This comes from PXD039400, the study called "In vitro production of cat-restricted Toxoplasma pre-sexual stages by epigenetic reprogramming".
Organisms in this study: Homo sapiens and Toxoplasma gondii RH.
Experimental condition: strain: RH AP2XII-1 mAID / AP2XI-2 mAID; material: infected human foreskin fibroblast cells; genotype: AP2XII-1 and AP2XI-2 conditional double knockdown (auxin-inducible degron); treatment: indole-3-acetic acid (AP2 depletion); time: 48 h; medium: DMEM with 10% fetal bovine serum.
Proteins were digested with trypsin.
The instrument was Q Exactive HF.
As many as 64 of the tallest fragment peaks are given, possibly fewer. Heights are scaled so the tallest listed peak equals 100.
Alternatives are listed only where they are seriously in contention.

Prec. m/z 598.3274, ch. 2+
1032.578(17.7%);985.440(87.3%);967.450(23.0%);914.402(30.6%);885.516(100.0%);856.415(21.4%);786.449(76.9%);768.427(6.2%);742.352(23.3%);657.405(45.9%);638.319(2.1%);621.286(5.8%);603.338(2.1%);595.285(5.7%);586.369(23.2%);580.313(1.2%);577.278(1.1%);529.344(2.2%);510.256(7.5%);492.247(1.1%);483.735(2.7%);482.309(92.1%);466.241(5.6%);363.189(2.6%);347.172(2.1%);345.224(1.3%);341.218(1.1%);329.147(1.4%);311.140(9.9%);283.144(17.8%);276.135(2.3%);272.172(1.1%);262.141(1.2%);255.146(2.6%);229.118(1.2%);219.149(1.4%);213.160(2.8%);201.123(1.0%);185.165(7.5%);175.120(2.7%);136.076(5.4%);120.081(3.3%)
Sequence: YFVEAGAIAVR, probability 99%
Calculated monoisotopic mass: 1194.6397 Da
Precursor error: +0.5 ppm
Matched intensity: 48%
Bond coverage: 8 of 10
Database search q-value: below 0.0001
Protein: T-complex protein 1 subunit alpha (BN1205_025520, B9PHJ9)
Position in protein: 297-307
Precursor neutral mass: 1194.640 Da
Order taken from the database: A7-I8, A9-V10
Interpreted peaks: 120.081 [Imm-F]; 136.076 [Imm-Y]; 175.120 [y1+]; 201.123 [int VE-CO]; 229.118 [int VE]; 283.144 [a2+]; 311.140 [b2+]; 329.147 [int EAGA]; 345.224 [y3+]; 529.344 [y5+]; 586.369 [y6+]; 657.405 [y7+]; 768.427 [y8-H2O+]; 786.449 [y8+]; 885.516 [y9+]; 1032.578 [y10+]
Probably mixed in: LVQAFQFTDK/2 at m/z 598.82, with 213.160 [b2+]; 262.141 [y2+]; 341.218 [b3+]; 363.189 [y3+]; 510.256 [y4+]; 638.319 [y5+]; 856.415 [y7+]